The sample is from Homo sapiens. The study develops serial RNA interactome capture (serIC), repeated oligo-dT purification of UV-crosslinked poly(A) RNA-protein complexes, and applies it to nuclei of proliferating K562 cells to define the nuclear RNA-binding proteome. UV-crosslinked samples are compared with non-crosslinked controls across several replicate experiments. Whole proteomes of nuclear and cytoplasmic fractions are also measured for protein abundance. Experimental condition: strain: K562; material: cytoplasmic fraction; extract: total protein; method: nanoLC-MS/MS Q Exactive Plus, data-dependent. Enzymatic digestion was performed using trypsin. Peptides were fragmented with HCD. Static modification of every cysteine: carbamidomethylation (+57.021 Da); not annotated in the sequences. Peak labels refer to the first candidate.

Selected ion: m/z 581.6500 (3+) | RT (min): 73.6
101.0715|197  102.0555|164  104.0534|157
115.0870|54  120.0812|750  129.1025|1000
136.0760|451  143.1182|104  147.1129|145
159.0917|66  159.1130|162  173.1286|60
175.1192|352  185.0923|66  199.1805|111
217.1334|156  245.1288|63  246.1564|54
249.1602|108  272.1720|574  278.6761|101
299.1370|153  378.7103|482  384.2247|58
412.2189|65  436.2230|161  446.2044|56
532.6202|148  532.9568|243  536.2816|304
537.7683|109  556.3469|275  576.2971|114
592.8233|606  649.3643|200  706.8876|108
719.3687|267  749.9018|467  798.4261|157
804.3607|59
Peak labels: 175.1192 [y1], 272.1720 [y2], 378.7103 [y7^2+], 436.2230 [y8^2+], 536.2816 [y10^2+], 592.8233 [y11^2+], 649.3643 [y12^2+], 749.9018 [y14^2+], 798.4261 [y15^2+], 532.6202 [y15^3+], 245.1288 [b2], 446.2044 [b4], 217.1334 [a2], 185.0923 [int PS], 299.1370 [int PSN], 412.2189 [int PSNI], 102.0555 [immonium E], 120.0812 [immonium F], 532.9568 [y15^3+ isotope]
Top candidate: FPSNIIVTN[Deamidated]GAAREPR
Chance of being right: 0.90
PTMs: deamidation on N9; Chemical formula: C76H123N23O24; Calculated mass: 1741.9111 Da; Precursor error: +9.8 ppm; Intensity explained: 58%; Bond coverage: 9 of 15; Protein match: Proline and serine-rich protein 2 (PROSER2, Q86WR7); Species: Homo sapiens; Measured neutral mass: 1741.928 Da; Order not fixed by the main ion series: S3-N4, V7-T8, G10-E14